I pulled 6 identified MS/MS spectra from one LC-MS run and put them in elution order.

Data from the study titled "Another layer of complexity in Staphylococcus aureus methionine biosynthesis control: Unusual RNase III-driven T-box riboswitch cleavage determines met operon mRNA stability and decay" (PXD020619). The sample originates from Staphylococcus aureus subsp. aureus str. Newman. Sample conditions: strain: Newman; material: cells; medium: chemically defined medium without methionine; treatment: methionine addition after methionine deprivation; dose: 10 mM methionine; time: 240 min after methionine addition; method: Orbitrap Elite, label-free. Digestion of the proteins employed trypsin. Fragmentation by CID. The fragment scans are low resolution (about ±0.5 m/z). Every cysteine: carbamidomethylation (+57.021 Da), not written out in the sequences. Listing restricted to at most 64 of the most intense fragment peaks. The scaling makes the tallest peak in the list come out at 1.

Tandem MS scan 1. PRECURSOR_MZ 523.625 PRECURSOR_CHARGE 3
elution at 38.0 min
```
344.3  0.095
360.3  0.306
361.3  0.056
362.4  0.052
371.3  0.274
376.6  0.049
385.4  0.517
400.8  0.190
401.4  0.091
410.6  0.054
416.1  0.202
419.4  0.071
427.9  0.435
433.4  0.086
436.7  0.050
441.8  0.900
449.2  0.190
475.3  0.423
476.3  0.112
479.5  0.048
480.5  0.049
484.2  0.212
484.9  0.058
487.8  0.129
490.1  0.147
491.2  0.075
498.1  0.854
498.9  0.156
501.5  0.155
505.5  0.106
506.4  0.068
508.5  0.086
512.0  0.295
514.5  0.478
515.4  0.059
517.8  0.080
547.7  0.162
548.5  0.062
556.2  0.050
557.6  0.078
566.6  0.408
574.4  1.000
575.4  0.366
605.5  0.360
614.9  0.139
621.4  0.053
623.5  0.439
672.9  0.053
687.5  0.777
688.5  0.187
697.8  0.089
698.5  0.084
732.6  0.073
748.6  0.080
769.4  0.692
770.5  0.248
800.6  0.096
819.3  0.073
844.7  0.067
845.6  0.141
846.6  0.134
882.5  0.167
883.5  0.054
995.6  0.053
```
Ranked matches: {"(pyro)-QLVNHGHILVDGKR": 0.99}
Annotation:
- 574.4: y5
- 441.8: b8++
- 498.1: y9++ or b9++
- 687.5: y6
- 769.4: b7
- 385.4: b7++
- 623.5: y11++
- 475.3: y4
- 566.6: y10++
- 605.5: b11++
- 360.3: y3
- 770.5: b7 iso1
- 416.1: y11+++
- 400.8: y7++
- 449.2: y12+++
- 688.5: y6 iso1
- 882.5: b8
- 476.3: y4 iso1
- 800.6: y7
- 344.3: y6++
- 697.8: b13++
- 517.8: parent-H2O+++
- 361.3: y3 iso1
- 883.5: b8 iso1
- 995.6: b9
- 672.9: y12++

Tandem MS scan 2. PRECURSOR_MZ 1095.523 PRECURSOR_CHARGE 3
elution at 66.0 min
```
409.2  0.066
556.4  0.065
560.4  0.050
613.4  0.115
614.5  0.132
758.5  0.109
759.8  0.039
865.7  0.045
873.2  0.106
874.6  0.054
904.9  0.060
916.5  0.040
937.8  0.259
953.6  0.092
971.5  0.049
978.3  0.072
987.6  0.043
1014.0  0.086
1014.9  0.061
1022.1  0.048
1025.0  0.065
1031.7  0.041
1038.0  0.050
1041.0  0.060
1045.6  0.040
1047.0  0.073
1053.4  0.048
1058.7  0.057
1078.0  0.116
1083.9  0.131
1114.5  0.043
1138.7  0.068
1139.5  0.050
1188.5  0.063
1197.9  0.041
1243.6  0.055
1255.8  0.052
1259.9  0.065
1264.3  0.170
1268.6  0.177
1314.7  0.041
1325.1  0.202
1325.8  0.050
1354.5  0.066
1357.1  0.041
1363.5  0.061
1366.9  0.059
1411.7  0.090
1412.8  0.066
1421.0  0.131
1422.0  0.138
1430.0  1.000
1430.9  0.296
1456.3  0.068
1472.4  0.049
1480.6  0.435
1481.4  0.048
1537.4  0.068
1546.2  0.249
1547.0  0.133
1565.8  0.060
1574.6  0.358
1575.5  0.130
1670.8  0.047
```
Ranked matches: {"HGMTPIICVGETDEERESGKANDVVGEQVK": 0.99}
Annotation:
- 1430.0: y26++
- 1480.6: y27++
- 1574.6: y29++
- 937.8: y17++
- 1546.2: y28++
- 1325.1: y24++
- 1268.6: y23++ or a12
- 1264.3: b23++
- 1421.0: y26-H2O++ or y26-NH3++
- 758.5: y7
- 873.2: y16++
- 953.6: y26+++
- 1411.7: b13
- 1014.0: b28+++
- 1138.7: y21++
- 1456.3: b27++
- 409.2: b4-H2O
- 1412.8: b13 iso1
- 1058.7: y10
- 1243.6: y12
- 560.4: y5
- 987.6: y9
- 1045.6: y19++

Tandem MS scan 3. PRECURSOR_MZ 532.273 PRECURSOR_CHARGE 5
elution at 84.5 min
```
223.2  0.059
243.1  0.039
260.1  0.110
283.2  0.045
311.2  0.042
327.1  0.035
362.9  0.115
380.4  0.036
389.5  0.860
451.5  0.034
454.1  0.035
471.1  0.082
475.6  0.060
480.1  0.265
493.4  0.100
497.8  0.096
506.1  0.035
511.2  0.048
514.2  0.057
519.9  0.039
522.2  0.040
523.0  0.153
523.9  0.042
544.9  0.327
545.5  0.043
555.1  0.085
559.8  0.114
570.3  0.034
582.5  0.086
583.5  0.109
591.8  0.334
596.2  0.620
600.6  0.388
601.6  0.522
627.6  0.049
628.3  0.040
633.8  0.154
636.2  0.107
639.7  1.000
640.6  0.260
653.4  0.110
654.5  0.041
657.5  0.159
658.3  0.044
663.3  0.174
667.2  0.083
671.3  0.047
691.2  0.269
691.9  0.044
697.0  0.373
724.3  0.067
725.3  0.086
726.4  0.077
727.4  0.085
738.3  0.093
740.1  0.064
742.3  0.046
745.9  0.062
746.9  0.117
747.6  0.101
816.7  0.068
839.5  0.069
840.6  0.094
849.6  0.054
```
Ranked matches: {"VCYFTANGITHIDYKDTELLKR": 0.99}
Annotation:
- 639.7: y16+++
- 601.6: y15+++
- 697.0: y18+++
- 544.9: y13+++
- 663.3: y17+++
- 746.9: b13++
- 653.4: b5-H2O
- 260.1: b2
- 583.5: y9++
- 582.5: y14+++
- 671.3: b5
- 742.3: b6
- 654.5: b5-H2O iso1
- 570.3: b4

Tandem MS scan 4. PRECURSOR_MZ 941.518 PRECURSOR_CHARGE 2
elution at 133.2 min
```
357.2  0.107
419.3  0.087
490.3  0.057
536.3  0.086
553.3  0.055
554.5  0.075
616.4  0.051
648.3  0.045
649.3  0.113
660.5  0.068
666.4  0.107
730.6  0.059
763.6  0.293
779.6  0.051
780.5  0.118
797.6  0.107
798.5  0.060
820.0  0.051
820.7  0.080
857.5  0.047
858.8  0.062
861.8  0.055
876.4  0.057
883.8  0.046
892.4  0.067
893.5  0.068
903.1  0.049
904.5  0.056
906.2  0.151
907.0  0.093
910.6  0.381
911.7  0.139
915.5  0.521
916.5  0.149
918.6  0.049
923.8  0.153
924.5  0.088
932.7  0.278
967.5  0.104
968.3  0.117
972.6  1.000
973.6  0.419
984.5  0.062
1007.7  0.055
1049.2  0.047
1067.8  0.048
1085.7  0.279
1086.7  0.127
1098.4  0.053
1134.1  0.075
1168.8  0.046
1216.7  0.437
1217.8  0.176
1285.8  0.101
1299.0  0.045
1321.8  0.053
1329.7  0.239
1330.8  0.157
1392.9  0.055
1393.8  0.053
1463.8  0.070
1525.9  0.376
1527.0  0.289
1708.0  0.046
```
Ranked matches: {"QDIPVIMIGPGTGIAPFR": 0.99}
Annotation:
- 972.6: y10
- 915.5: y9
- 1216.7: y12
- 973.6: y10 iso1
- 910.6: b8
- 1525.9: y15
- 763.6: y15++
- 1527.0: y15 iso1
- 1085.7: y11
- 932.7: parent-H2O++
- 1329.7: y13
- 1217.8: y12 iso1
- 1330.8: y13 iso1
- 916.5: y9 iso1
- 911.7: b8 iso1
- 1086.7: y11 iso1
- 780.5: b7-NH3
- 649.3: b6-NH3
- 797.6: b7
- 357.2: b3
- 666.4: b6
- 967.5: b9
- 419.3: y3
- 536.3: b5-NH3
- 1463.8: b15
- 893.5: b8-NH3
- 660.5: y6
- 892.4: b8-H2O
- 798.5: b7 iso1
- 490.3: y4
- 553.3: b5
- 1392.9: b14
- 1393.8: b14 iso1
- 779.6: b7-H2O
- 820.0: y16++
- 1708.0: b17
- 648.3: b6-H2O

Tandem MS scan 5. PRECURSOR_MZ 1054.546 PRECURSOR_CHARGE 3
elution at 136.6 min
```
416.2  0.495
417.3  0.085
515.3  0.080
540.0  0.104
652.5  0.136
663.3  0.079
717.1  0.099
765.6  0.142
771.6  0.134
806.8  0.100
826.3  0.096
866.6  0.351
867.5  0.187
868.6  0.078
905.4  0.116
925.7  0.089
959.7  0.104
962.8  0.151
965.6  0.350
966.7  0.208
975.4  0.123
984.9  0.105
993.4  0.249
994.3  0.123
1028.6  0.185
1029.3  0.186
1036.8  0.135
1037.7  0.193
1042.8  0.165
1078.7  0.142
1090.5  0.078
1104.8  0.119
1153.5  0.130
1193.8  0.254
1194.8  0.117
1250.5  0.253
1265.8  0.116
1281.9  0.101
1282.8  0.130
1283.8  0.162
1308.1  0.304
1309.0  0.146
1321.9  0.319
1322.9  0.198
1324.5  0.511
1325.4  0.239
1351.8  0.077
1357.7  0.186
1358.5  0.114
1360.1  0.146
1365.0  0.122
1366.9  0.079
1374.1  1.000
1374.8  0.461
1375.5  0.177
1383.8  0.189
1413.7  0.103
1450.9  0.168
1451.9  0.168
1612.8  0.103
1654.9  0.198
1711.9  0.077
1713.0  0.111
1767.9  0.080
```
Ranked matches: {"IATYVDYKDTIEEAVEGADIVTLHVPATK": 0.99}
Annotation:
- 1374.1: b25++
- 1324.5: b24++
- 416.2: y4
- 866.6: y8
- 965.6: y9
- 1321.9: y13
- 1308.1: y24++
- 1193.8: y11
- 1250.5: y23++
- 993.4: y27+++
- 966.7: y9 iso1
- 1322.9: y13 iso1
- 867.5: y8 iso1
- 1357.7: y25++
- 1450.9: y14
- 1451.9: y14 iso1
- 1042.8: b19++
- 1283.8: b11
- 1078.7: y10
- 765.6: y7
- 652.5: y6
- 771.6: b13++
- 1153.5: b10-NH3
- 1104.8: y21++
- 1194.8: y11 iso1
- 905.4: y25+++
- 540.0: y10++
- 959.7: y26+++
- 1612.8: b14
- 806.8: b14++
- 717.1: y14-H2O++
- 417.3: y4 iso1
- 515.3: y5
- 663.3: b6
- 1711.9: b15

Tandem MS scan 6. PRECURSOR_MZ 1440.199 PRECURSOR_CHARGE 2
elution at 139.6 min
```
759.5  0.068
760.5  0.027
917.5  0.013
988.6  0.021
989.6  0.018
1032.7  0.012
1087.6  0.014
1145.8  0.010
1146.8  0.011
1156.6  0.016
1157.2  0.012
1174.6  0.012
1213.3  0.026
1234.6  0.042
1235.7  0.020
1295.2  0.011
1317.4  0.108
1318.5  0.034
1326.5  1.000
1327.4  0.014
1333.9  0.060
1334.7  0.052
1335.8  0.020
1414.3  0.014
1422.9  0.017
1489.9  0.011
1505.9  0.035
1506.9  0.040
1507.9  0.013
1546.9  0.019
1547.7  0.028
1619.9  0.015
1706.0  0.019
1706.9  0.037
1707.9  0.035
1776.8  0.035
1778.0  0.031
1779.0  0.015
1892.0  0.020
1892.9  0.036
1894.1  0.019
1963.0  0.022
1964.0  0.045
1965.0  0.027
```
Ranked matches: {"NDPELGKYWASLGDVFVNDAFGTAHR": 0.90}
Annotation:
- 759.5: y7
- 1333.9: y12
- 1334.7: y12 iso1
- 1234.6: y11
- 1506.9: y14 iso1
- 1505.9: y14
- 1776.8: y17
- 1778.0: y17 iso1
- 760.5: y7 iso1
- 1963.0: y18
- 988.6: y9
- 1235.7: y11 iso1
- 1892.0: b17
- 1546.9: b14
- 1087.6: y10
- 917.5: b8
- 1174.6: b10